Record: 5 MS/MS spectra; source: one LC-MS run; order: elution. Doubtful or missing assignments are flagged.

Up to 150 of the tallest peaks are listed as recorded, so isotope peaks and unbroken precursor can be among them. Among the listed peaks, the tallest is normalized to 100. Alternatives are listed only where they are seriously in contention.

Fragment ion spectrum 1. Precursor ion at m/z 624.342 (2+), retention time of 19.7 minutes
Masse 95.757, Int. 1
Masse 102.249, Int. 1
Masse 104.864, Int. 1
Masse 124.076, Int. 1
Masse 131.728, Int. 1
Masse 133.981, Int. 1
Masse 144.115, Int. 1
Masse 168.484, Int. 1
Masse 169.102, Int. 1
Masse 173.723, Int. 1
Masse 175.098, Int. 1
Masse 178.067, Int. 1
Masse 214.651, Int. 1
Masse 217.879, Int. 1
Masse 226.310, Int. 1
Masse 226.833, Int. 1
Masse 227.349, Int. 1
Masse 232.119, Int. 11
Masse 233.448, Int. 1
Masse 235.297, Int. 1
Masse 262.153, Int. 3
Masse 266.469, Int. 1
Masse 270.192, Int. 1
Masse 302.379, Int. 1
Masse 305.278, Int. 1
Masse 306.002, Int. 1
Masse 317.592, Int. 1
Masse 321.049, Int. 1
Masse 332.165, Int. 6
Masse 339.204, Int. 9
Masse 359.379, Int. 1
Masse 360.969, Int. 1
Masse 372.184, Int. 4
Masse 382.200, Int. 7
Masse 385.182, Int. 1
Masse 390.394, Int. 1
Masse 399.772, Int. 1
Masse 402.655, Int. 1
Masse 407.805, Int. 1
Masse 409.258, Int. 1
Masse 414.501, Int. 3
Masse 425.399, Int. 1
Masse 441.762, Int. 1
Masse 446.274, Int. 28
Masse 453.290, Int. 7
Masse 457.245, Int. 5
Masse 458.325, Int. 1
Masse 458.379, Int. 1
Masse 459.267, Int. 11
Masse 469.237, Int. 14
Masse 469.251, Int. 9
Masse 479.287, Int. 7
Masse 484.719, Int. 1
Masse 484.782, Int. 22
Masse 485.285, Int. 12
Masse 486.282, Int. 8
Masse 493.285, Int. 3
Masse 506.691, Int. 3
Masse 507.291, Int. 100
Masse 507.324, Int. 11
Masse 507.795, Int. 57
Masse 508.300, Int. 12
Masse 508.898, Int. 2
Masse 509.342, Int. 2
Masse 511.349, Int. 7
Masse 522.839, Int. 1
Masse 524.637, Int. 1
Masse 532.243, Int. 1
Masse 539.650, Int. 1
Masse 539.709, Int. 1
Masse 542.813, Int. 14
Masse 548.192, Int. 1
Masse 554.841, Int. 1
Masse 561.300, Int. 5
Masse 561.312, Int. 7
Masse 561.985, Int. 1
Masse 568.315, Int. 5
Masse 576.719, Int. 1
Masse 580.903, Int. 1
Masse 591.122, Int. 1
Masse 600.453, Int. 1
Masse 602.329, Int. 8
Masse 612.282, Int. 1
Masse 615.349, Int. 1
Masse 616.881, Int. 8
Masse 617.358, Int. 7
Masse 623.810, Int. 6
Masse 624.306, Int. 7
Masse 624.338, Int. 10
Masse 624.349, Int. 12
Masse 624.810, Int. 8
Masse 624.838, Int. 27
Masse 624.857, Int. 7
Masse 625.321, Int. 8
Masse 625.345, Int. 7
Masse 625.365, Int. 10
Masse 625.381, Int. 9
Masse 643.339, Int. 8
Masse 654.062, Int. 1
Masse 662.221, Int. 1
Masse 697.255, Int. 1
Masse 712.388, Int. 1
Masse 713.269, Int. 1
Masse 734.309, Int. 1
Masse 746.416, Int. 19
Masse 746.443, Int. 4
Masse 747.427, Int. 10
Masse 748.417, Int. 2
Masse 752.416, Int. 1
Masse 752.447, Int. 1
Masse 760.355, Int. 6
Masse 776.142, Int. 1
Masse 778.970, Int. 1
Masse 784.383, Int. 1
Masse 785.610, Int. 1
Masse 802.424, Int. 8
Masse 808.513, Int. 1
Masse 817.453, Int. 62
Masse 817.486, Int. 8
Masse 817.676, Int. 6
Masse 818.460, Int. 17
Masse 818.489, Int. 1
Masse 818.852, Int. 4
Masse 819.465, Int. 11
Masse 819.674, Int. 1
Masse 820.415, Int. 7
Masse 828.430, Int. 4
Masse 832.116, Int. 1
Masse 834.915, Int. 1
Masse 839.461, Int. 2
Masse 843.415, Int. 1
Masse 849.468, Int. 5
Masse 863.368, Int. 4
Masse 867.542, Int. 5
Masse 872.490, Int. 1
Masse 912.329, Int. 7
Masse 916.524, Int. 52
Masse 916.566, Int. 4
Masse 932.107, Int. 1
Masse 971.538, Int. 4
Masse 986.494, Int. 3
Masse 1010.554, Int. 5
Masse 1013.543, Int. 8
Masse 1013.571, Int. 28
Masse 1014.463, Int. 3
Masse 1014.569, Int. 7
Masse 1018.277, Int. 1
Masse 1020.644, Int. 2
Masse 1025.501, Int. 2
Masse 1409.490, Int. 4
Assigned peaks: 507.291 = y9++, 817.453 = y7, 507.795 = y9++ isotope, 916.524 = y8, 446.274 = y4, 1013.571 = y9, 746.416 = y6, 818.460 = y7 isotope, 542.813 = y10++, 508.300 = y9++ 2nd isotope, 819.465 = y7 2nd isotope, 339.204 = internal-APVA, 802.424 = b7, 1014.569 = y9 isotope, 332.165 = b3, 561.300 = y5, 262.153 = y2, 615.349 = precursor-H2O++
Matches:
1. YAPVAK(+57.02)DLASR	75%
Measured neutral mass: 1246.669 Da

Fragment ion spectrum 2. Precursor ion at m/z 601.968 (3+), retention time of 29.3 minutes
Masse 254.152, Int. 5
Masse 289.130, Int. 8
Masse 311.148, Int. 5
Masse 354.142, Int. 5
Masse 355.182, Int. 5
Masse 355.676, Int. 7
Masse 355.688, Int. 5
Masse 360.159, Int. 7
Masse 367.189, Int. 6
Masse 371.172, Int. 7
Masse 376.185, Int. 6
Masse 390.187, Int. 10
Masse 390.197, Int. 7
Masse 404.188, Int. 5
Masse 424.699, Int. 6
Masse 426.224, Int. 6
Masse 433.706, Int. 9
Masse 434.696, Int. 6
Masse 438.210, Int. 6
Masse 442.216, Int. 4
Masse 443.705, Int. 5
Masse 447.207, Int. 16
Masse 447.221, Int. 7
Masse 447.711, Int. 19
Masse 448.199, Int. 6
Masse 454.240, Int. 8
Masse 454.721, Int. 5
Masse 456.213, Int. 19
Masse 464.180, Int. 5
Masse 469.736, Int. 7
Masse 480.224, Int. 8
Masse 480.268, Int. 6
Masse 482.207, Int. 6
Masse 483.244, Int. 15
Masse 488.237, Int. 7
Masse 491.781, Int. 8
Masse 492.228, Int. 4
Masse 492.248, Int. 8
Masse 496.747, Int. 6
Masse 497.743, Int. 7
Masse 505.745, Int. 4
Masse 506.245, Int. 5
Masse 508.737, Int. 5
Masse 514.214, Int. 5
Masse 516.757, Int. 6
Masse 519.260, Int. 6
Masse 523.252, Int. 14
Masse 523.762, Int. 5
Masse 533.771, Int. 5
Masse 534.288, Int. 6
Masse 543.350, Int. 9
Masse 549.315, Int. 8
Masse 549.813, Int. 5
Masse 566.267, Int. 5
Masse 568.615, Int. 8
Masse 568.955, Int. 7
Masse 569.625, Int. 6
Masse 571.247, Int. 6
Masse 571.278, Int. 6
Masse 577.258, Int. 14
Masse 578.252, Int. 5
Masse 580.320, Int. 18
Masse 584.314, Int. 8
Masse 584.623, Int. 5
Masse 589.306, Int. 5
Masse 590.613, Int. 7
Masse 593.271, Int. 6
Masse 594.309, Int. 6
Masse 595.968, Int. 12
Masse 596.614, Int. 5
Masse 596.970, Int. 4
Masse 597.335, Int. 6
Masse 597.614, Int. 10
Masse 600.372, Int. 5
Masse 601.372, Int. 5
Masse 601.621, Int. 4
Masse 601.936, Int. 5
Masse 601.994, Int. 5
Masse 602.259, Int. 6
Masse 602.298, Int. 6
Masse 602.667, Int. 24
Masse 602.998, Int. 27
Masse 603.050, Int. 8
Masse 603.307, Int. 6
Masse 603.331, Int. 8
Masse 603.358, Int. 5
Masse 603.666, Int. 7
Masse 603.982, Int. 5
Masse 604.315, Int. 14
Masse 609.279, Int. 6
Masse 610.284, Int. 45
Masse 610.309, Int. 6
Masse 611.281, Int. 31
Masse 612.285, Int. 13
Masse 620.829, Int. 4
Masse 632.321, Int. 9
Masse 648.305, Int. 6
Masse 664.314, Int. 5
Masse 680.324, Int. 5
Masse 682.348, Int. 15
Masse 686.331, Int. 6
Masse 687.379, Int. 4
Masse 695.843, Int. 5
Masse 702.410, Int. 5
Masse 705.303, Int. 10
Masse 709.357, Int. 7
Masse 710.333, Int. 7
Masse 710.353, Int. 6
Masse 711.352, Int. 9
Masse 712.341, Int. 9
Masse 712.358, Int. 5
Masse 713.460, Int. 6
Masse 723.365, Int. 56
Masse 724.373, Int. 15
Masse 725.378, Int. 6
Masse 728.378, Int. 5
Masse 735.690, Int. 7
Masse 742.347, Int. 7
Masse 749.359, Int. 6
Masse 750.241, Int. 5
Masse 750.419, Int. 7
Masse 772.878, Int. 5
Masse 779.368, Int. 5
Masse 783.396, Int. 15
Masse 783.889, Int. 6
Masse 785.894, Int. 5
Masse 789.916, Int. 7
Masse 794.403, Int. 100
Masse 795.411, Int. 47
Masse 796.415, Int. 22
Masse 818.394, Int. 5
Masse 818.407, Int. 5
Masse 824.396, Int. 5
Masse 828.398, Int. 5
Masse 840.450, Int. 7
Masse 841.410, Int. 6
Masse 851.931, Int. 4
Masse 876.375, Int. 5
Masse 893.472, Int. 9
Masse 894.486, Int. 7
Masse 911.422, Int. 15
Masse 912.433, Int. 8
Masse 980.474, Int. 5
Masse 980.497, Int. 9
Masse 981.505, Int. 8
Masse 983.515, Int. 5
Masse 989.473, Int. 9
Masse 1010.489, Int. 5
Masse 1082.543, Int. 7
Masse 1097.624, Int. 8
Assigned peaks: no assignments
Matches: unidentified
Measured neutral mass: 1802.882 Da

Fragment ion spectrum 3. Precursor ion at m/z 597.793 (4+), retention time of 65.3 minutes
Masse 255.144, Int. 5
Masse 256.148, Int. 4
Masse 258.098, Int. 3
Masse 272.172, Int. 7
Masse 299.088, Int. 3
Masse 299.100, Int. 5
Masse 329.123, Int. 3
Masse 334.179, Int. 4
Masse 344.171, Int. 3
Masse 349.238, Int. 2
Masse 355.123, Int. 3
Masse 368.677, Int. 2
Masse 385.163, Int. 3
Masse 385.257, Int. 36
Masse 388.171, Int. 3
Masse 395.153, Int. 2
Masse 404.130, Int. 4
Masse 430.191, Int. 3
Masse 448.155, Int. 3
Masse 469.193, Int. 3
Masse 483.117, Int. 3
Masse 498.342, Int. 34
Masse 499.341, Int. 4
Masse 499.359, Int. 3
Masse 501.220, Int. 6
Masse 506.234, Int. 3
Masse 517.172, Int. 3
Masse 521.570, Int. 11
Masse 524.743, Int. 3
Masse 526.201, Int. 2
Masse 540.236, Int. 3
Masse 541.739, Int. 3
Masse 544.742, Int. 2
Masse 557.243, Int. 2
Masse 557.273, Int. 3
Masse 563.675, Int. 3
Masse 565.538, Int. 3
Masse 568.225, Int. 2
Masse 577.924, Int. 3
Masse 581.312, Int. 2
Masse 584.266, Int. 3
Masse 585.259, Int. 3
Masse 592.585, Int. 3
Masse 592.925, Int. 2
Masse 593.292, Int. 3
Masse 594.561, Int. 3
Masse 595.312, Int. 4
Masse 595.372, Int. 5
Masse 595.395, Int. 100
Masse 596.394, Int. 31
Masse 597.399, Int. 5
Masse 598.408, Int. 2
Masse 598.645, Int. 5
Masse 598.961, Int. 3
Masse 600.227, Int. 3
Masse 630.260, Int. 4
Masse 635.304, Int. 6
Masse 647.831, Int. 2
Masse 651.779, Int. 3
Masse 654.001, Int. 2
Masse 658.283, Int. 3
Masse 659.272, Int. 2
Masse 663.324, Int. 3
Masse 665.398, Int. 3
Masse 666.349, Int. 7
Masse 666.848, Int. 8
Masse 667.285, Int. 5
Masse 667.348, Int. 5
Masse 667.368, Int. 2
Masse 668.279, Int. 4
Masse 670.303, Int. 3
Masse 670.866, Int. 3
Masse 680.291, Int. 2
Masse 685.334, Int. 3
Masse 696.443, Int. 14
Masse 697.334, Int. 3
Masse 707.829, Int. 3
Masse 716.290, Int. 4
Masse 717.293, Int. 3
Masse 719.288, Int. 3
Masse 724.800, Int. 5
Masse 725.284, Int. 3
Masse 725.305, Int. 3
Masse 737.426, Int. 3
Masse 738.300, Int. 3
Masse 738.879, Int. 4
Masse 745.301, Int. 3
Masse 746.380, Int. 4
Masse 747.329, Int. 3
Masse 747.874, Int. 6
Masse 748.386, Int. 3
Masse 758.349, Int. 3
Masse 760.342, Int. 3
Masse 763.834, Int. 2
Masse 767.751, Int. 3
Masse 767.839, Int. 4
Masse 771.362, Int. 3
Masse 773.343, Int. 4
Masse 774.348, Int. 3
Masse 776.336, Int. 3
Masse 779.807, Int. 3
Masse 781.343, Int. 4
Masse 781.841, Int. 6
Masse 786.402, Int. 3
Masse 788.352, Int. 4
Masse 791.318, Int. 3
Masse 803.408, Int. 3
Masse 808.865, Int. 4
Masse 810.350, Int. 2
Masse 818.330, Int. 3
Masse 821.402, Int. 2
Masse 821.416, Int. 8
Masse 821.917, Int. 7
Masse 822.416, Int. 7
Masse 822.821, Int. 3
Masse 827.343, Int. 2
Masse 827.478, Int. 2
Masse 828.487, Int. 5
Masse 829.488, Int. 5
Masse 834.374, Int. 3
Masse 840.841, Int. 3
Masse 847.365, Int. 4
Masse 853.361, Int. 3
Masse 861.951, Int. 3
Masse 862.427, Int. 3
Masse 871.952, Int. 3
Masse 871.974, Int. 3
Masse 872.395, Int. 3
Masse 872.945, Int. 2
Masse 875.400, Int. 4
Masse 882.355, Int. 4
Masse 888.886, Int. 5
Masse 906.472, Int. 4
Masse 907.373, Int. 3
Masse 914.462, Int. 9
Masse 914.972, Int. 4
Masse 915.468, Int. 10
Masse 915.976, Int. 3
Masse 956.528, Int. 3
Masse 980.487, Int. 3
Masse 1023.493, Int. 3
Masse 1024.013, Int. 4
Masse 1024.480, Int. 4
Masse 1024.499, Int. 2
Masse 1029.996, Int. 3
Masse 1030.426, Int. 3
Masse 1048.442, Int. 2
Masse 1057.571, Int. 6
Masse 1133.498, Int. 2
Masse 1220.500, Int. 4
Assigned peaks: 595.395 = y5, 385.257 = y3, 498.342 = y4, 596.394 = y5 isotope, 696.443 = y6, 914.462 = y15++, 821.416 = y13++, 666.848 = y11++ isotope, 821.917 = y13++ isotope, 272.172 = y2, 822.416 = y13++ 2nd isotope, 666.349 = y11++, 781.841 = b13++ isotope, 747.874 = y12++, 1057.571 = y9, 667.348 = y11++ 2nd isotope, 597.399 = y5 2nd isotope, 255.144 = y2-NH3, 914.972 = y15++ isotope, 781.343 = b13++, 630.260 = b6-H2O, 334.179 = internal-SVF, 499.341 = y4 isotope, 738.879 = y12-H2O++, 862.427 = y14-NH3++, 747.329 = b7, 956.528 = y8, 1023.493 = y17++, 430.191 = b4, 593.292 = precursor-H2O++++, 585.259 = internal-FYHH, 861.951 = y14-H2O++, 598.408 = y5 3rd isotope, 827.478 = y7
Matches:
1. LDNSMSVFYHHTEMTPLLPR	99%
Theoretical neutral mass: 2387.1402 Da | Measured neutral mass: 2387.143 Da

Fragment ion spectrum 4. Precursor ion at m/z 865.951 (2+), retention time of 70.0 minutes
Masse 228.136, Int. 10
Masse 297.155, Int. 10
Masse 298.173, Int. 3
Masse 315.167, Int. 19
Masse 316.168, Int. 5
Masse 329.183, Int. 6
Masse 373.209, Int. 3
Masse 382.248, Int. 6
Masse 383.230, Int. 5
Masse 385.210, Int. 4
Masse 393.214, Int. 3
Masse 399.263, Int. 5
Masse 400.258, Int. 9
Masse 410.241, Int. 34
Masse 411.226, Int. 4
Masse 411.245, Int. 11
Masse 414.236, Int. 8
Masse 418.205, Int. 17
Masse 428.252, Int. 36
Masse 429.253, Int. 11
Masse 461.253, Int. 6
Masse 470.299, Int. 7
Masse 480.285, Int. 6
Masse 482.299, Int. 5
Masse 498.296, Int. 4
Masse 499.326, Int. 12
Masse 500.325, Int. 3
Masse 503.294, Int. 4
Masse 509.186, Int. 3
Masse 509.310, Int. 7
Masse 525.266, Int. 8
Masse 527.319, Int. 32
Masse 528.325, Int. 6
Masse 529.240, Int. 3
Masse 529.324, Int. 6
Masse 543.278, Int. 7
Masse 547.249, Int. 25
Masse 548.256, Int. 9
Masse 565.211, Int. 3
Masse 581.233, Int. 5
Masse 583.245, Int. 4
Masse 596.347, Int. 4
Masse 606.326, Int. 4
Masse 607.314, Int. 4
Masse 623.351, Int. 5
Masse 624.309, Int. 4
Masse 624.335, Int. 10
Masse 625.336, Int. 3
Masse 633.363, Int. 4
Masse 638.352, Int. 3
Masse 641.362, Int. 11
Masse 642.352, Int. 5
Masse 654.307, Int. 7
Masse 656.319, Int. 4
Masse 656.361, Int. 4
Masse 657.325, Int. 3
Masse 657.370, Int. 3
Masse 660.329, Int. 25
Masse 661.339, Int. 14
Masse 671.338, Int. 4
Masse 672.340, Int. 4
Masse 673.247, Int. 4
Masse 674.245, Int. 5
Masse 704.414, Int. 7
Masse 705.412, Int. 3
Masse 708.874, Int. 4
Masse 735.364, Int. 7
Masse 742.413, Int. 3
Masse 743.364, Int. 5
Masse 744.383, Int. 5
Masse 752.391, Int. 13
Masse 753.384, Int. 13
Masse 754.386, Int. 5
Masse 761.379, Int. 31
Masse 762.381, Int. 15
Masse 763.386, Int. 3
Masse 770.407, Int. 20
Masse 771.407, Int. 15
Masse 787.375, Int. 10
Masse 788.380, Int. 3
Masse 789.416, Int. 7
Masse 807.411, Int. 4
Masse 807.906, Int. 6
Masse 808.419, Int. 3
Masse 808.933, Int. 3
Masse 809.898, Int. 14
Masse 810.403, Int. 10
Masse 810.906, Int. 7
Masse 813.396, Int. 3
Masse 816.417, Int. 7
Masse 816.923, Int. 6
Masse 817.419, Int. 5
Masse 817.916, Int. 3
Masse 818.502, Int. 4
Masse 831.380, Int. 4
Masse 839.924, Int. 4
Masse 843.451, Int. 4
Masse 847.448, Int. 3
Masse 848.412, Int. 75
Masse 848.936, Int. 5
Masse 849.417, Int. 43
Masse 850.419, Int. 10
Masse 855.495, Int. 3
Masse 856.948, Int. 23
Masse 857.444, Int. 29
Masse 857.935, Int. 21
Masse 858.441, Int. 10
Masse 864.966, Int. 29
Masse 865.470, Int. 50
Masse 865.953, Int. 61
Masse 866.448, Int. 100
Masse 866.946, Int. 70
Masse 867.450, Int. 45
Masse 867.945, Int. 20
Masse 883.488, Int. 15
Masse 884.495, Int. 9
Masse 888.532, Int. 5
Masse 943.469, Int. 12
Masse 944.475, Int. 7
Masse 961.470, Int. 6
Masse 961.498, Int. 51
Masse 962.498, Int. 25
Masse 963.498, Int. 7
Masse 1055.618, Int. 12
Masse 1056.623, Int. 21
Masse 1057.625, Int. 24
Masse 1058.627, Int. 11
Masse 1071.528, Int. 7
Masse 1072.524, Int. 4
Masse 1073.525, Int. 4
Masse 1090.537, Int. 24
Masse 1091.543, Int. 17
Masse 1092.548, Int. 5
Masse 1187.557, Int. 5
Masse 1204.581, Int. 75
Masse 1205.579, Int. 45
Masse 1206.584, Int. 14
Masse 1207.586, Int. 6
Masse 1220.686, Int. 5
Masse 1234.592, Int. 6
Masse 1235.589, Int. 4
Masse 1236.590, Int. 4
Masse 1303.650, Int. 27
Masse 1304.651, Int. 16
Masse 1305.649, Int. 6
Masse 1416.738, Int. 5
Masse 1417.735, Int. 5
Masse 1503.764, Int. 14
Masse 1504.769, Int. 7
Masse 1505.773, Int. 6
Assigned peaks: 866.448 = precursor++ isotope, 848.412 = y7, 1204.581 = y10, 866.946 = precursor++ 2nd isotope, 865.953 = precursor++, 961.498 = y8, 1205.579 = y10 isotope, 867.450 = precursor++ 3rd isotope, 849.417 = y7 isotope, 428.252 = b4, 410.241 = b4-H2O, 527.319 = b5, 857.444 = precursor-NH3++, 1303.650 = y11, 660.329 = y5, 547.249 = y4, 962.498 = y8 isotope, 1090.537 = y9, 856.948 = precursor-H2O++, 770.407 = b7, 315.167 = b3, 418.205 = y3, 1091.543 = y9 isotope, 1304.651 = y11 isotope, 771.407 = b7 isotope, 883.488 = b8, 1206.584 = y10 2nd isotope, 1503.764 = y13, 753.384 = b7-NH3, 752.391 = y13++, 499.326 = a5, 429.253 = b4 isotope, 411.245 = b4-H2O isotope, 641.362 = b6, 624.335 = b6-NH3, 297.155 = b3-H2O, 850.419 = y7 2nd isotope, 228.136 = b2, 400.258 = a4, 548.256 = y4 isotope, 884.495 = b8 isotope, 414.236 = internal-SLVN, 963.498 = y8 2nd isotope, 1504.769 = y13 isotope, 816.417 = y14++, 509.310 = b5-H2O, 1207.586 = y10 3rd isotope, 807.906 = y14-NH3++, 816.923 = y14++ isotope, 329.183 = internal-QSL, 1305.649 = y11 2nd isotope, 528.325 = b5 isotope, 1505.773 = y13 2nd isotope, 1416.738 = y12, 817.419 = y14++ 2nd isotope, 1417.735 = y12 isotope, 754.386 = b7-NH3 isotope, 1187.557 = y10-NH3, 1092.548 = y9 2nd isotope, 316.168 = b3 isotope, 623.351 = b6-H2O, 807.411 = y14-H2O++, 411.226 = b4-NH3, 708.874 = y12++, 1073.525 = y9-NH3, 831.380 = y7-NH3, 529.240 = y4-H2O, 625.336 = b6-NH3 isotope, 500.325 = a5 isotope, 855.495 = a8, 742.413 = a7, 817.916 = y14++ 3rd isotope
Matches:
1. VQSLVNELTSLENQ(+0.98)R	75%
2. VQSLVNELTSLEN(+0.98)QR	25%
The doubt is over which residue is modified.
Measured neutral mass: 1729.887 Da

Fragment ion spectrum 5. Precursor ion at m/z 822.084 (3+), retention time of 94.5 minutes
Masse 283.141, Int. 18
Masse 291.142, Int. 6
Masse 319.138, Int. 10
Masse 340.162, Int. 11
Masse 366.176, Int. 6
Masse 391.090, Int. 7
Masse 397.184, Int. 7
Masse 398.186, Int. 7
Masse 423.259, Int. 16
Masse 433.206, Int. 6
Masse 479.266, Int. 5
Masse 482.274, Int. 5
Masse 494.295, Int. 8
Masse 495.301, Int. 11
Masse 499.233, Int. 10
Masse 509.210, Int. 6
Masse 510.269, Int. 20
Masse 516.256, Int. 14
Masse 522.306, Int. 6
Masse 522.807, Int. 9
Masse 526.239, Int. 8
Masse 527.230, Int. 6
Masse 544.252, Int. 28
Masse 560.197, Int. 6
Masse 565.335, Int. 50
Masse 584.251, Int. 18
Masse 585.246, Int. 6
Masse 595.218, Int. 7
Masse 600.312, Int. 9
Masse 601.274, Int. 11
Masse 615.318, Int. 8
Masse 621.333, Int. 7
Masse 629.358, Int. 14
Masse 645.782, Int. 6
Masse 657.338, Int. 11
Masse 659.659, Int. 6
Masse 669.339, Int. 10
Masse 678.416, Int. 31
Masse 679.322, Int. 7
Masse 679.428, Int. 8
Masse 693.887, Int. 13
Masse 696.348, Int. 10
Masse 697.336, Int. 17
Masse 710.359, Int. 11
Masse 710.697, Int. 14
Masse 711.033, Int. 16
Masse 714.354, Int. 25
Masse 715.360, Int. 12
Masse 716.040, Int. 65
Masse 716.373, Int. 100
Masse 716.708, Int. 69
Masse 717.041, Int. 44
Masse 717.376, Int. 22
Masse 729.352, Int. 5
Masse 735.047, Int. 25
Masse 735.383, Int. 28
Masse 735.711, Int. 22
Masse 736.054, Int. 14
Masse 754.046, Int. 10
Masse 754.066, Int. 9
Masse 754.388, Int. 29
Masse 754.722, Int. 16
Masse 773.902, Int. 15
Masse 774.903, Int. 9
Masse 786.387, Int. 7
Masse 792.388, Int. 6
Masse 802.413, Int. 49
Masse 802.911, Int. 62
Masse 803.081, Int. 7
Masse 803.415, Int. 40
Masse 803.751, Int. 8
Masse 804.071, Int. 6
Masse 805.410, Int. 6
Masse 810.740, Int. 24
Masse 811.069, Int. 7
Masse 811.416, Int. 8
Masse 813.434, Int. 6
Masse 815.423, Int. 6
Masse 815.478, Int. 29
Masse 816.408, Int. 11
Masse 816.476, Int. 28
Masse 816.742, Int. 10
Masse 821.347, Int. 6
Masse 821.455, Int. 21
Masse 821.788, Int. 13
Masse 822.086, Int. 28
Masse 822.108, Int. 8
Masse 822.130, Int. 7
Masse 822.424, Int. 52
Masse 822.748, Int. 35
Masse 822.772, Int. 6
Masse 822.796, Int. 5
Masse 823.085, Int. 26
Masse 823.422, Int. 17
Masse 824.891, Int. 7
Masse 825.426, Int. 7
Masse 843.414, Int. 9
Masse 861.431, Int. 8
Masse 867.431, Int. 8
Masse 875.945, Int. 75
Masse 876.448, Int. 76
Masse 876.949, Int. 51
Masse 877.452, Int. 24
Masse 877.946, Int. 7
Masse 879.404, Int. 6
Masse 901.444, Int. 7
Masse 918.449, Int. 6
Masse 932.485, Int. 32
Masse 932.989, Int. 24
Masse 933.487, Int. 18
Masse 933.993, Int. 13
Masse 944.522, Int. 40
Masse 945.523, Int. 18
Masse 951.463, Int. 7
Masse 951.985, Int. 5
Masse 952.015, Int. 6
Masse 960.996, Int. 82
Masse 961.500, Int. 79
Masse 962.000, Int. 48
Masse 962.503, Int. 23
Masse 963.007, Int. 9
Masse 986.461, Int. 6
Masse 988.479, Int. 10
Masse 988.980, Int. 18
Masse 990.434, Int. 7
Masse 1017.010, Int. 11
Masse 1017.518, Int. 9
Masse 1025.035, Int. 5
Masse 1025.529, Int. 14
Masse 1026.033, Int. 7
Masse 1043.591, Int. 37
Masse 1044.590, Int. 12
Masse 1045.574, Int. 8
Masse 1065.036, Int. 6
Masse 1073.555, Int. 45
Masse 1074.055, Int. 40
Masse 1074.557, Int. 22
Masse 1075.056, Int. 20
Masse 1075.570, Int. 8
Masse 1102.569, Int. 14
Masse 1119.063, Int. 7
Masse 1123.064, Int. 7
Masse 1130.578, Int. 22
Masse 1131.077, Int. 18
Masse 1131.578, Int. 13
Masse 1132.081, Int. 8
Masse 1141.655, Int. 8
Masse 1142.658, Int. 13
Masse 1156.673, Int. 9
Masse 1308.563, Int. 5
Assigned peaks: no assignments
Matches: none found
Measured neutral mass: 2463.230 Da

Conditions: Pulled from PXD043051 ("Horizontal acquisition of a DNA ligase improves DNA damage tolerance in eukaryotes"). Organism of origin: Adineta vaga. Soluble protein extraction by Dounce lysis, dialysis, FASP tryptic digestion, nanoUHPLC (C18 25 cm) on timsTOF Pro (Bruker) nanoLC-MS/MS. Experimental condition: material: whole animal soluble protein extract. The proteins underwent trypsin digestion. Data were collected on timsTOF Pro.